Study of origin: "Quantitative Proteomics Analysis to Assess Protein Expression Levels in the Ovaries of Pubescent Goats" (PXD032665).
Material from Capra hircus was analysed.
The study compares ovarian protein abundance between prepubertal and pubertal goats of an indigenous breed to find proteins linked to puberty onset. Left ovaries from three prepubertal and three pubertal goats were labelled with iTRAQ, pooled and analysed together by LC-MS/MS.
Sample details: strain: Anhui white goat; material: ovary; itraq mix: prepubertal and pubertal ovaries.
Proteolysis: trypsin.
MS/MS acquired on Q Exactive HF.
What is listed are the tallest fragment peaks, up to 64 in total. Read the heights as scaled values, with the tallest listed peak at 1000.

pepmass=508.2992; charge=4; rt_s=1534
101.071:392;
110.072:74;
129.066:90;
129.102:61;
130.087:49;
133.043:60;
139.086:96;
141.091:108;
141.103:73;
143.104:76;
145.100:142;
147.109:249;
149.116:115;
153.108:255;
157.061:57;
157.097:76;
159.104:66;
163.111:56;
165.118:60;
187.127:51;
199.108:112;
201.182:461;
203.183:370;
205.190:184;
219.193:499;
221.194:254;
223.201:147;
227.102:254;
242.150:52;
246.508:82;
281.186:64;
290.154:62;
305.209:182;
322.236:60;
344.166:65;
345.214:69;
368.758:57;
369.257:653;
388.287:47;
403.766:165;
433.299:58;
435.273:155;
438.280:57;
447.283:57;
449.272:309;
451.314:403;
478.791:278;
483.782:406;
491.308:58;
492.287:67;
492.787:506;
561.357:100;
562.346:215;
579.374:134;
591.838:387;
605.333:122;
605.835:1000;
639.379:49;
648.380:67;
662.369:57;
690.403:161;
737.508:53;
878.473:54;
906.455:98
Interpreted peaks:
m/z 101.071: immonium Q
m/z 133.043: immonium C(cam)
m/z 305.209: cleaved tag
m/z 369.257: b1 2+
m/z 449.272: b2 2+
m/z 451.314: y1
m/z 483.782: b3-H2O 2+
m/z 492.787: b3 2+
m/z 562.346: y2-NH3
m/z 579.374: y2
m/z 605.835: b5 2+
m/z 662.369: b6 2+
m/z 690.403: y3-NH3
m/z 737.508: b1
Sequence: [iTRAQ8plex]-K[iTRAQ8plex]C[Carbamidomethyl]SPELQQK[iTRAQ8plex]
Conf.: confident
Formula: C67[13C]21H152N23[15N]3O25S
Calculated mass: 2029.1758 Da
Mass error: -4.0 ppm
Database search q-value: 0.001
Measured neutral mass: 2029.168 Da
Order taken from the database: P4-E5